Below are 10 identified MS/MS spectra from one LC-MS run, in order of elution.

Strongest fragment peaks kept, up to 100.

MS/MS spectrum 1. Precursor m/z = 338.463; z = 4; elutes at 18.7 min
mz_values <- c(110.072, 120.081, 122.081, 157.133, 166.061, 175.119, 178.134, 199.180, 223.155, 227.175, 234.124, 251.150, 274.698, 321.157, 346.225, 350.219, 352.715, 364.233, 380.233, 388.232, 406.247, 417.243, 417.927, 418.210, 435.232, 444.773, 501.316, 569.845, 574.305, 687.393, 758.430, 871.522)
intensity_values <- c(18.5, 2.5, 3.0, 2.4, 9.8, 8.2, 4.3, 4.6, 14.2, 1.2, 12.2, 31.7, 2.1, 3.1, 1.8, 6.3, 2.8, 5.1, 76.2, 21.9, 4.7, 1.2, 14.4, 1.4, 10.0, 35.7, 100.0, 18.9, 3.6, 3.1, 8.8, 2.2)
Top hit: VLHLLALRPYR - 0.99
Precursor neutral mass: 1349.823 Da
Interpreted peaks:
mz,ion
175.119,y1
435.232,y3
352.715,y5^2
388.232,y6^2
444.773,y7^2
501.316,y8^2
569.845,y9^2
380.233,y9^3
417.927,y10^3
350.219,b3
321.157,y2-17
418.210,y3-17
574.305,y4-17
687.393,y5-17
758.430,y6-17
871.522,y7-17
199.180,int. LL-28
223.155,int. LH-28
227.175,int. LL
251.150,int. LH
364.233,int. LHL
110.072,immonium H

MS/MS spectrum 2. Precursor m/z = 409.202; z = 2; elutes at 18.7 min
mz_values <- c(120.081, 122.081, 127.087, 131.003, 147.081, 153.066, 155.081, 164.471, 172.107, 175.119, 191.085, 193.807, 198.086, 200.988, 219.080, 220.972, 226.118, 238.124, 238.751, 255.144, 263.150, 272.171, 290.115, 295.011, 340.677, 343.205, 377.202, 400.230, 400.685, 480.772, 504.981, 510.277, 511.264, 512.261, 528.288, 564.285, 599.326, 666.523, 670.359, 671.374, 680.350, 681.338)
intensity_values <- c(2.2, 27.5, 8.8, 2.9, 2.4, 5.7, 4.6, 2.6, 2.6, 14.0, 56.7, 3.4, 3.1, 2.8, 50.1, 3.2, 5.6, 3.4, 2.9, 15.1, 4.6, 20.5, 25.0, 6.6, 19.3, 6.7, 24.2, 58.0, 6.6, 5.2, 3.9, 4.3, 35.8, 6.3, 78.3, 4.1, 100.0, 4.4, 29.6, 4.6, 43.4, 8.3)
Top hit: M[Oxidation]AAQGAPR - 0.99
Precursor neutral mass: 816.389 Da
Interpreted peaks:
mz,ion
175.119,y1
272.171,y2
343.205,y3
400.230,y4
528.288,y5
599.326,y6
670.359,y7
219.080,b2
290.115,b3
255.144,y2-17
511.264,y5-17
155.081,b2-64
226.118,b3-64
191.085,a2
377.202,parent-64^2
400.685,parent-17^2

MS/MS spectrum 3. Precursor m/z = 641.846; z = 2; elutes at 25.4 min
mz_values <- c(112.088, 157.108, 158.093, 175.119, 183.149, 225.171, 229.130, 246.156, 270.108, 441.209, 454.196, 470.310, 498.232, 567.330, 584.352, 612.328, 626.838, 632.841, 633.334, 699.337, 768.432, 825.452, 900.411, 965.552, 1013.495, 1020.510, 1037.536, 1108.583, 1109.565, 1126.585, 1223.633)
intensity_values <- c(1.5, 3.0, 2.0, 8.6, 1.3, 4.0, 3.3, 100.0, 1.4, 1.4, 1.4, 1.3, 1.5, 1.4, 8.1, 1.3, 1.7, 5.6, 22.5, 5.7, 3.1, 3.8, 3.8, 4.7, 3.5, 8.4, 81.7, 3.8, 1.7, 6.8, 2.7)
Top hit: RILSNPSGPDAR - 0.99
Precursor neutral mass: 1281.677 Da
Interpreted peaks:
mz,ion
175.119,y1
246.156,y2
699.337,y7
900.411,y9
1013.495,y10
1126.585,y11
470.310,b4
584.352,b5
768.432,b7
825.452,b8
1037.536,b10
1108.583,b11
157.108,y1-18
158.093,y1-17
229.130,y2-17
441.209,y4-17
498.232,y5-17
1109.565,y11-17
567.330,b5-17
1020.510,b10-17
632.841,parent-18^2
633.334,parent-17^2
270.108,int. GPD
454.196,int. PSGPD
112.088,immonium R-17

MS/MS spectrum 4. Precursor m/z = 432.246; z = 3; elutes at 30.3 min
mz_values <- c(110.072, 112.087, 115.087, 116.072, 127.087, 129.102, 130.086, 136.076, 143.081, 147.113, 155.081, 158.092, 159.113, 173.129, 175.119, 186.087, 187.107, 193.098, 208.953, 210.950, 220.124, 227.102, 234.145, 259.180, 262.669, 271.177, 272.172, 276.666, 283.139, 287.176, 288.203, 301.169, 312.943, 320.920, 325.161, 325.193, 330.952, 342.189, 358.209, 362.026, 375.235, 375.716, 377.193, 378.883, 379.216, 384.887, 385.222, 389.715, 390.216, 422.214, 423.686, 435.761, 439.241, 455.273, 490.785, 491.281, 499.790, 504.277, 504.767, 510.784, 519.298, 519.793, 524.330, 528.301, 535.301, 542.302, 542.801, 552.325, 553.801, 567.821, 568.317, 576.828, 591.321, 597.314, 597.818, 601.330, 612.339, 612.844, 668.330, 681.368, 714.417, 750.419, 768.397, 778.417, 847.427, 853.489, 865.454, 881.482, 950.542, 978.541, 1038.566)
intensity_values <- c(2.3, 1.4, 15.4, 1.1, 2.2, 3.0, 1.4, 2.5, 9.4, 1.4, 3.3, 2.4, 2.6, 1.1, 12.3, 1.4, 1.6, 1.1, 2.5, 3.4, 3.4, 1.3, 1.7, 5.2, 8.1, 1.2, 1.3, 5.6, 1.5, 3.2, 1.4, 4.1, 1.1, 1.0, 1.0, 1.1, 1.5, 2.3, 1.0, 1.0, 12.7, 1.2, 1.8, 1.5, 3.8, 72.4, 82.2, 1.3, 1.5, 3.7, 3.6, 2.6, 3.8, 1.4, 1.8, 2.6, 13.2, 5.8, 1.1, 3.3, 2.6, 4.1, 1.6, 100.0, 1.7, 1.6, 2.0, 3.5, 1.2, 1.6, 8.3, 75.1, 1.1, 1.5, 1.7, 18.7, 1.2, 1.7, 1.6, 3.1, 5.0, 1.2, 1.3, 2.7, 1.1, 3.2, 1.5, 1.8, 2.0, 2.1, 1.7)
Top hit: AAPGQRLPESLR - 0.99
Precursor neutral mass: 1293.716 Da
Interpreted peaks:
mz,ion
175.119,y1
288.203,y2
375.235,y3
504.277,y4
601.330,y5
301.169,y5^2
714.417,y6
435.761,y7^2
499.790,y8^2
528.301,y9^2
576.828,y10^2
384.887,y10^3
143.081,b2
158.092,y1-17
271.177,y2-17
358.209,y3-17
853.489,y7-17
490.785,y8-18^2
491.281,y8-17^2
1038.566,y9-17
519.298,y9-18^2
519.793,y9-17^2
567.821,y10-18^2
568.317,y10-17^2
115.087,a2
127.087,int. PG-28
155.081,int. PG
186.087,int. GQ
227.102,int. PE
283.139,int. PGQ
342.189,int. GQR
439.241,int. PGQR
455.273,int. GQRL
552.325,int. PGQRL
112.087,immonium R-17
385.222,y10^3 iso1

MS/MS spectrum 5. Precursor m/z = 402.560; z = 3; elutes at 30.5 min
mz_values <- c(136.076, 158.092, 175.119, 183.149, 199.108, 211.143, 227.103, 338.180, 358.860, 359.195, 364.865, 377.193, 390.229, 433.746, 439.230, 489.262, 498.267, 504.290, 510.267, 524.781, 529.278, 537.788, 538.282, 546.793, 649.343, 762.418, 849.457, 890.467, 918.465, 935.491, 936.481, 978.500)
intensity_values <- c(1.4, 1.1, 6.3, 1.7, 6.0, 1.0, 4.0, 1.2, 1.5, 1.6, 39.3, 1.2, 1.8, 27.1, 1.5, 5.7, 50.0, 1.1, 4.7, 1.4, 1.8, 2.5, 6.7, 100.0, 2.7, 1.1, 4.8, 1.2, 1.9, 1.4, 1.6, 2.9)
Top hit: LPESLRATYR - 0.99
Precursor neutral mass: 1204.658 Da
Interpreted peaks:
mz,ion
175.119,y1
338.180,y2
439.230,y3
510.267,y4
390.229,y6^2
433.746,y7^2
498.267,y8^2
546.793,y9^2
364.865,y9^3
211.143,b2
158.092,y1-17
649.343,y5-17
762.418,y6-17
849.457,y7-17
978.500,y8-17
489.262,y8-18^2
537.788,y9-18^2
538.282,y9-17^2
183.149,a2
199.108,int. PE-28
227.103,int. PE
136.076,immonium Y

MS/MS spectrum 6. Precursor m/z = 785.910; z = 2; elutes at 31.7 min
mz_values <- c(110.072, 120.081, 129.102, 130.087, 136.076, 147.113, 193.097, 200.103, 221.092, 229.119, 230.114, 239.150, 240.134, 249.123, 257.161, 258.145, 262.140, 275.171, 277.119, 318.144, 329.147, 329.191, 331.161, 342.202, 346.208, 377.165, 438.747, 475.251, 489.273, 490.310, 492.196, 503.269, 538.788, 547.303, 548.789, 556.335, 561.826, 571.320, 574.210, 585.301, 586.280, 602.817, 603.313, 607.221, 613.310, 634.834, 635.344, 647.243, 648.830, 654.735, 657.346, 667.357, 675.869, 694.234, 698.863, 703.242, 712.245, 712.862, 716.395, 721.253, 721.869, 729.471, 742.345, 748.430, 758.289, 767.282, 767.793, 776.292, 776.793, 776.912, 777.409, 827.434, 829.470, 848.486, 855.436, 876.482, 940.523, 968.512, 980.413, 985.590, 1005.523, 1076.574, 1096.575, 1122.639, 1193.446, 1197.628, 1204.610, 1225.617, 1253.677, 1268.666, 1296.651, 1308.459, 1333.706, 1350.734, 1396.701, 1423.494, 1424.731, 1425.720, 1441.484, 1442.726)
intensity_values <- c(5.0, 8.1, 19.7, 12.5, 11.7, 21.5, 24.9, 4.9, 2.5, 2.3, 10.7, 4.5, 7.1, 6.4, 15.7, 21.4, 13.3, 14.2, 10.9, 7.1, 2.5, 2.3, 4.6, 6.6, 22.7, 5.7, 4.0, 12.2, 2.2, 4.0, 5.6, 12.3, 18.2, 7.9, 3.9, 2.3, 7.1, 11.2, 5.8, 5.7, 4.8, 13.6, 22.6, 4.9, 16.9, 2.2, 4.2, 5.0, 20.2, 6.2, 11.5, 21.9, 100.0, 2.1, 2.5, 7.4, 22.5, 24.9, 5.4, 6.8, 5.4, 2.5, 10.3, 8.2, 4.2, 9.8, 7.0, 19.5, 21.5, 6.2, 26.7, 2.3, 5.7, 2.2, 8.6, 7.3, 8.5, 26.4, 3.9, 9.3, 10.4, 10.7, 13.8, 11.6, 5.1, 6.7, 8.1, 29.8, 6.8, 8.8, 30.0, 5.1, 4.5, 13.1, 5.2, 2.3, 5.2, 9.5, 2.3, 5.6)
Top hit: GYPMHRLIQEAQK - 0.99
Precursor neutral mass: 1569.805 Da
Interpreted peaks:
mz,ion
147.113,y1
275.171,y2
346.208,y3
475.251,y4
603.313,y5
716.395,y6
829.470,y7
985.590,y8
1122.639,y9
561.826,y9^2
1253.677,y10
1350.734,y11
675.869,y11^2
221.092,b2
318.144,b3
742.345,b6
855.436,b7
968.512,b8
1096.575,b9
548.789,b9^2
1225.617,b10
613.310,b10^2
1296.651,b11
648.830,b11^2
712.862,b12^2
129.102,y1-18
130.087,y1-17
257.161,y2-18
258.145,y2-17
585.301,y5-18
586.280,y5-17
1333.706,y11-17
667.357,y11-17^2
193.097,a2
827.434,a7
940.523,a8
1197.628,a10
776.912,parent-18^2
200.103,int. AQ
329.147,int. QEA
635.344,int. PMHRL
748.430,int. PMHRLI
110.072,immonium H
136.076,immonium Y

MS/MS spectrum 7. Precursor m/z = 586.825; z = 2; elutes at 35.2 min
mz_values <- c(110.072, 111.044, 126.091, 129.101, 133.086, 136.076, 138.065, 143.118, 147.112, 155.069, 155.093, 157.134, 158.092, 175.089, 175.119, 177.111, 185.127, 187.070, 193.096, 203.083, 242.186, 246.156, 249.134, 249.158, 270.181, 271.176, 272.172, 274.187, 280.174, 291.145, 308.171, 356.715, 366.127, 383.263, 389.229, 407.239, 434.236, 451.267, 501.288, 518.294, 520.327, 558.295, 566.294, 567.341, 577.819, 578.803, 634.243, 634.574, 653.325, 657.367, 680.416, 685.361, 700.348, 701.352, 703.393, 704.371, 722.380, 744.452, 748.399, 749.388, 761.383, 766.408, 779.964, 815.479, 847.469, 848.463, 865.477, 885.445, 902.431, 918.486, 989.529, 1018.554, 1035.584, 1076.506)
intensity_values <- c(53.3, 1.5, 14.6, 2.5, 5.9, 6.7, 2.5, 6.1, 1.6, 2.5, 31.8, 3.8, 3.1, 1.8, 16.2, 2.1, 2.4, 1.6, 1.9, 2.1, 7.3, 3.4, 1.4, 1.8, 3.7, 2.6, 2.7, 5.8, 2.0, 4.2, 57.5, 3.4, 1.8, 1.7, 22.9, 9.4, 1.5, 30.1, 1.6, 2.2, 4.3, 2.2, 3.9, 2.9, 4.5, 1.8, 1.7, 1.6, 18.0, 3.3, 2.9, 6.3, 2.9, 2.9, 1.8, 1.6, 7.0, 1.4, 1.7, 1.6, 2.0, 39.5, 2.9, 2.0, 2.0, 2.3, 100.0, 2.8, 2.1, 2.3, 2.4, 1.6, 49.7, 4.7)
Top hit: HK[Acetyl]VLSDYLR - 0.90; else [Acetyl]-HKVLSDYLR - 0.10
The peaks do not settle the modification site.
Precursor neutral mass: 1171.635 Da
Interpreted peaks under the best match:
mz,ion
175.119,y1
451.267,y3
566.294,y4
653.325,y5
766.408,y6
865.477,y7
1035.584,y8
518.294,y8^2
308.171,b2
407.239,b3
520.327,b4
722.380,b6
885.445,b7
158.092,y1-17
271.176,y2-17
434.236,y3-17
748.399,y6-18
749.388,y6-17
847.469,y7-18
1018.554,y8-17
291.145,b2-17
389.229,b3-18
704.371,b6-18
280.174,a2
577.819,parent-18^2
242.186,int. K[Acetyl]V-28
270.181,int. K[Acetyl]V
366.127,int. SDY
383.263,int. K[Acetyl]VL
110.072,immonium H
126.091,immonium K(ac)-17
136.076,immonium Y
143.118,immonium K(ac)

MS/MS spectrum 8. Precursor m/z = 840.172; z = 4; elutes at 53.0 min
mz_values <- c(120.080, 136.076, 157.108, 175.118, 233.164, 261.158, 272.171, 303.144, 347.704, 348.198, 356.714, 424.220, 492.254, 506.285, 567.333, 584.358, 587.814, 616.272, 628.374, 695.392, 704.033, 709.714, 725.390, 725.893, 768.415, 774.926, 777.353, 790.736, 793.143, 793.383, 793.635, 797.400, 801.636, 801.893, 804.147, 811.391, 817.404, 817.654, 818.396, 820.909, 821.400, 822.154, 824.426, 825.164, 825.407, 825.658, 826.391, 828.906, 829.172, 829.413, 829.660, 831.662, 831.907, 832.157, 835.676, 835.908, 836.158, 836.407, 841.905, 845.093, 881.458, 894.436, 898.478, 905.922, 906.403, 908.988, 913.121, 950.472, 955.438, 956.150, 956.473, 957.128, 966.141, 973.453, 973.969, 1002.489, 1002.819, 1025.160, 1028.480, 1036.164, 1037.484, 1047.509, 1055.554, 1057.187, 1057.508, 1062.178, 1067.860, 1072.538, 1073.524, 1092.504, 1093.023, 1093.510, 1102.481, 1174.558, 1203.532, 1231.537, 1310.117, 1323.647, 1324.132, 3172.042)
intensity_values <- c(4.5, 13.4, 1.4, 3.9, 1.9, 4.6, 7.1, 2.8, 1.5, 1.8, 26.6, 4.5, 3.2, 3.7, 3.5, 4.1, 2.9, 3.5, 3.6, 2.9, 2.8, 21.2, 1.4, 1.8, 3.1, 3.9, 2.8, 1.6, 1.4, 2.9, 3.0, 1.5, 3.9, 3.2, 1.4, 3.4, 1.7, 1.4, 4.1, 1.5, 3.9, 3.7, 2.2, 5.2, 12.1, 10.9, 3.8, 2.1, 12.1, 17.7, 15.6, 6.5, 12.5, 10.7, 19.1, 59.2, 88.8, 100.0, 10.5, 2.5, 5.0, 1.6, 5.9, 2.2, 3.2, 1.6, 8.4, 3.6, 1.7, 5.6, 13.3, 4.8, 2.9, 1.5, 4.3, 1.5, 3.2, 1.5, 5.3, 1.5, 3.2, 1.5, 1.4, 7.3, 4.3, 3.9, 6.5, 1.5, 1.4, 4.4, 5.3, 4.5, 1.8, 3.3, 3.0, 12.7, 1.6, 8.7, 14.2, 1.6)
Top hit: ATYREGFYNEYMQRVFKYLGEQGVRPR - 0.99
Precursor neutral mass: 3356.659 Da
Interpreted peaks:
mz,ion
175.118,y1
272.171,y2
584.358,y5
356.714,y6^2
898.478,y8
506.285,y9^2
587.814,y10^2
725.390,y12^2
774.926,y13^2
709.714,y17^3
790.736,y19^3
845.093,y20^3
913.121,y22^3
956.150,y23^3
492.254,b4
1102.481,b9
1231.537,b10
616.272,b10^2
1028.480,b16^2
1092.504,b17^2
1323.647,b21^2
157.108,y1-18
567.333,y5-17
695.392,y6-17
348.198,y6-17^2
824.426,y7-17
881.458,y8-17
1055.554,y17-17^2
1203.532,a10
835.676,parent-18^4
835.908,parent-17^4
120.080,immonium F
136.076,immonium Y
725.893,y12^2 iso1
836.158,parent-17^4 iso1
836.407,parent-17^4 iso2

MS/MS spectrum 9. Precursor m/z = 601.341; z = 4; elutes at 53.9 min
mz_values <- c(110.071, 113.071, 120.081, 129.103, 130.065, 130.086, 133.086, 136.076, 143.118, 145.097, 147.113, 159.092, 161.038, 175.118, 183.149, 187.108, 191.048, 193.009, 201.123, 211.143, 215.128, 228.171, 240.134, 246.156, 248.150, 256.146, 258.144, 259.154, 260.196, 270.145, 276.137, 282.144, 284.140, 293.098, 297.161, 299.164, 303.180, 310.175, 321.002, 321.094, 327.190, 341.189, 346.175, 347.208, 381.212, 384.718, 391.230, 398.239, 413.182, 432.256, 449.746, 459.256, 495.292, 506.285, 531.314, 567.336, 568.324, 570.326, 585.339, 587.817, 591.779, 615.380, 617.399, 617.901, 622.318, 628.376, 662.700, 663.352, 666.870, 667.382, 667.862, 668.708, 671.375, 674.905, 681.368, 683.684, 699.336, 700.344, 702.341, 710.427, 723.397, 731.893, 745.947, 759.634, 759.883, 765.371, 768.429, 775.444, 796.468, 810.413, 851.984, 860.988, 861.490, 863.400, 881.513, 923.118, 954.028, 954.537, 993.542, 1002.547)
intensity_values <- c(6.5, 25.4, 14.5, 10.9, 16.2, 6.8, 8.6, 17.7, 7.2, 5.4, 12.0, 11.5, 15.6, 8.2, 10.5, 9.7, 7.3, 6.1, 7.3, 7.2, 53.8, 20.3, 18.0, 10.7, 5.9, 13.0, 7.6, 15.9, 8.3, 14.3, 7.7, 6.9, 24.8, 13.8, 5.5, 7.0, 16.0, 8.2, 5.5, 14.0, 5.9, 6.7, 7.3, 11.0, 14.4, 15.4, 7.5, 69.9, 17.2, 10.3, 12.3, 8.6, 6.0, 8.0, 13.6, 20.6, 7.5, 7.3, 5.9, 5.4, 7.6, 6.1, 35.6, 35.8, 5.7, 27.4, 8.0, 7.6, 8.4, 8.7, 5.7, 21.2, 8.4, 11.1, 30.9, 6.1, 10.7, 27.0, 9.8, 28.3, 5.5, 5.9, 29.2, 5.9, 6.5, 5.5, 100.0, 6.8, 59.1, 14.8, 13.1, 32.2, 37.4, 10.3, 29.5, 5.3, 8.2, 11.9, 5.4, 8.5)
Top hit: [Acetyl]-ASVVPWETAADVRLHLQQVLK - 0.90
Precursor neutral mass: 2401.335 Da
Interpreted peaks:
mz,ion
147.113,y1
260.196,y2
615.380,y5
617.399,y10^2
674.905,y11^2
710.427,y12^2
745.947,y13^2
796.468,y14^2
531.314,y14^3
860.988,y15^2
954.028,y16^2
1002.547,y17^2
668.708,y17^3
129.103,y1-18
130.086,y1-17
851.984,y15-18^2
993.542,y17-18^2
282.144,b3-18
381.212,b4-18
413.182,int. PWE
110.071,immonium H
159.092,immonium W
617.901,y10^2 iso1
861.490,y15^2 iso1
954.537,y16^2 iso1

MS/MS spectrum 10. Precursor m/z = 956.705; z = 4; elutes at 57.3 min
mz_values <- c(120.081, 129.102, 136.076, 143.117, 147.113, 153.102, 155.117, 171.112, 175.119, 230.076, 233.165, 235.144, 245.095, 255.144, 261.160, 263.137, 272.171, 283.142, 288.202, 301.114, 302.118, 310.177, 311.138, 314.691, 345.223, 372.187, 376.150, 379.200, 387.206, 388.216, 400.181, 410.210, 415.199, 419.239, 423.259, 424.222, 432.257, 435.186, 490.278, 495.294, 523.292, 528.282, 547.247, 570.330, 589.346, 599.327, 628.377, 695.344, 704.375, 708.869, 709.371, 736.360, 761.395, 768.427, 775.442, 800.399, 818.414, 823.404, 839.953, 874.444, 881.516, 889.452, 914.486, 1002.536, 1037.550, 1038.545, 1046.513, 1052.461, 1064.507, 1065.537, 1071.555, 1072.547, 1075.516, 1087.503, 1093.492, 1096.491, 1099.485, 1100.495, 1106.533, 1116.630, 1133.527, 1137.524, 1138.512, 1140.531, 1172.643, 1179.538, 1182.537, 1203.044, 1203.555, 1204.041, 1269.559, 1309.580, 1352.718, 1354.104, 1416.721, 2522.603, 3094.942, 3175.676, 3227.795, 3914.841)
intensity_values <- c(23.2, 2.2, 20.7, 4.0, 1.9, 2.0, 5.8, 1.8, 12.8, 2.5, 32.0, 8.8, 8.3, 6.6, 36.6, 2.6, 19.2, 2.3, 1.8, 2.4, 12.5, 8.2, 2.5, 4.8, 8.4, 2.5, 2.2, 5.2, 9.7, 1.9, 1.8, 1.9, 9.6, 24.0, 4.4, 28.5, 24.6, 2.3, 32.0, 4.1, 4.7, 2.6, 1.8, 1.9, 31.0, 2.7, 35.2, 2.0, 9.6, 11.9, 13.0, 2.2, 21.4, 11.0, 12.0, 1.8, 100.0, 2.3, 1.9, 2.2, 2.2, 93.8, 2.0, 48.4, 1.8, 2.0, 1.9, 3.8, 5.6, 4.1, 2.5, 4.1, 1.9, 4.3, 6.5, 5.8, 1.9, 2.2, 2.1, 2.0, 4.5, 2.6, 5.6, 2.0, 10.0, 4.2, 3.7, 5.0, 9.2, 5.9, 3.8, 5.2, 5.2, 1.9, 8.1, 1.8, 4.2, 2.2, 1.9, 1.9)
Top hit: AHDGVHFERLFYVGDGANDFC[Carbamidomethyl]PM[Oxidation]GLLAGGDVAFPR - 0.90
Precursor neutral mass: 3822.791 Da
Interpreted peaks:
mz,ion
175.119,y1
272.171,y2
419.239,y3
490.278,y4
589.346,y5
704.375,y6
761.395,y7
818.414,y8
889.452,y9
1002.536,y10
1172.643,y12
1416.721,y14
708.869,y14^2
255.144,y2-17
800.399,y8-18
143.117,int. GL-28
171.112,int. GL
230.076,int. ND
233.165,int. LF-28
235.144,int. YV-28
245.095,int. PM[Oxidation]
261.160,int. LF
263.137,int. YV
283.142,int. FY-28
301.114,int. AND
302.118,int. PM[Oxidation]G
311.138,int. FY
410.210,int. FYV
415.199,int. PM[Oxidation]GL
424.222,int. LFY
435.186,int. YVGD
523.292,int. LFYV
528.282,int. PM[Oxidation]GLL
599.327,int. PM[Oxidation]GLLA
120.081,immonium F
136.076,immonium Y
709.371,y14^2 iso1

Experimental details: The sample was taken from Homo sapiens. Cleaved with trypsin. Fragmentation = HCD.